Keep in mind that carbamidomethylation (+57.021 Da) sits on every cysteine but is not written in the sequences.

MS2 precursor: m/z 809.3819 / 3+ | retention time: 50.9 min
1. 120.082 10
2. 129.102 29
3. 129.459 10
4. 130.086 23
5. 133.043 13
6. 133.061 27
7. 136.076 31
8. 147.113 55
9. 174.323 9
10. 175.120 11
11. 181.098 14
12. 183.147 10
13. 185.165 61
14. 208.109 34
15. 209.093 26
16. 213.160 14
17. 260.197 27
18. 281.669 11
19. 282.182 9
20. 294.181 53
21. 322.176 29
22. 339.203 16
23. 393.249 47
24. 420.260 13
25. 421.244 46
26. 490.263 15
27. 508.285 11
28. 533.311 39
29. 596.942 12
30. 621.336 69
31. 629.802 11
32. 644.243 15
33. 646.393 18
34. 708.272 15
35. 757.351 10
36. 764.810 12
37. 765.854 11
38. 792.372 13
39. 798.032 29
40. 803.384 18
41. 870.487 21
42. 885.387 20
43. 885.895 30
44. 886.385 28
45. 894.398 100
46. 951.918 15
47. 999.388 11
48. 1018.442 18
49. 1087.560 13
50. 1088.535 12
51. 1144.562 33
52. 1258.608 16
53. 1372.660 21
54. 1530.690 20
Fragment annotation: 147.11 is y1+ +K, 260.20 is y2+ +I, 533.31 is y4+ +CL, 646.39 is y5+ +L, 870.49 is y7+ +SH, 1087.56 is y9+ +GC, 1144.56 is y10+ +G, 1258.61 is y11+ +N, 629.80 is y11++, 1372.66 is y12+ +N, 1530.69 is y14+ +GT, 765.85 is y14++, 894.40 is y16++ +PC, 339.20 is b3+ +QPI, 129.10 is y1-H2O+, 130.09 is y1-NH3+, 757.35 is y14-NH3++, 885.39 is y16-H2O++, 885.90 is y16-NH3++, 208.11 is b2-H2O+, 209.09 is b2-NH3+, 322.18 is b3-NH3+, 420.26 is b4-H2O+, 421.24 is b4-NH3+, 508.29 is b5-NH3+, 621.34 is b6-H2O+, 1018.44 is b19-H2O++, 803.38 is prec-H2O+++, 185.17 is int IV-CO, 213.16 is int IV, 644.24 is int PCGTNN, 133.04 is immonium C(cam)
Likeliest peptide: QPIVSNPCGTNNGGCSHLCLIK [99%]
PTMs: only the fixed ones; Chemical formula: C99H164N32O33S3; Calculated mass: 2425.1301 Da; Share of listed intensity explained: 69%; Bonds covered: 12 of 21; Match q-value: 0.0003; Protein: Low-density lipoprotein receptor-related protein 2 (LRP2, P98164); Position in protein: 3462-3483; Organism: Homo sapiens; Order not shown by the fragments: Q1-I3, V4-N6, P7-C8, G9-T10, G14-C15, S16-H17, C19-L20

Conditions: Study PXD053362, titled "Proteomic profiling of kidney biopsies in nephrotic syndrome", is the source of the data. Sample from Homo sapiens. Kidney biopsies from children and adults with idiopathic nephrotic syndrome, classified as minimal change disease or focal segmental glomerulosclerosis across three age groups, were laser-microdissected into glomeruli and tubulointerstitium and analysed by label-free proteomics. The aim was to find proteomic patterns related to histological pattern and age. Digestion enzyme: trypsin. Instrument and fragmentation method: Orbitrap Exploris 480, HCD.